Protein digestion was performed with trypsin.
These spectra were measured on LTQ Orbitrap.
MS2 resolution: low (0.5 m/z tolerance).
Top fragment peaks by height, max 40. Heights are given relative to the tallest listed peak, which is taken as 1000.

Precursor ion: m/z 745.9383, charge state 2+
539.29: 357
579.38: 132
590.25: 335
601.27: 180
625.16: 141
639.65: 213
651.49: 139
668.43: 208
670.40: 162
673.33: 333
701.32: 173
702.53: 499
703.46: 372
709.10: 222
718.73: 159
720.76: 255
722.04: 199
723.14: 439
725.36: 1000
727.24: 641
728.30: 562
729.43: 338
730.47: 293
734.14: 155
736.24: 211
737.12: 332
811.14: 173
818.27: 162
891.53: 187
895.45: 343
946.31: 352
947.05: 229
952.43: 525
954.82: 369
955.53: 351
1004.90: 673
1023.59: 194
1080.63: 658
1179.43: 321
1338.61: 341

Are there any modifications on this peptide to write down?
Yes. Modification entry: carbamidomethylation on C11 and a heavy SILAC label on K15.

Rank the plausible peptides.
VLVVGAGGIGC[Carbamidomethyl]ELLK[Label:13C(6)]
Estimated confidence: 99%

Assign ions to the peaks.
  539.29 b6
  590.25 y12++
  668.43 y5
  725.36 y6
  737.12 prec-H2O++
  895.45 y8
  952.43 y9
  1023.59 y10
  1080.63 y11
  1179.43 y12
  1338.61 b14

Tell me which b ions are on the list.
b6 and b14.

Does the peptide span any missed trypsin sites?
No, none.

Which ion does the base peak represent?
The peak at m/z 725.36 comes from y6, that is, the last 6 residues (GCELLK), charge 1+.

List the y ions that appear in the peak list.
y5, y6, y8, y9, y10, y11 and y12.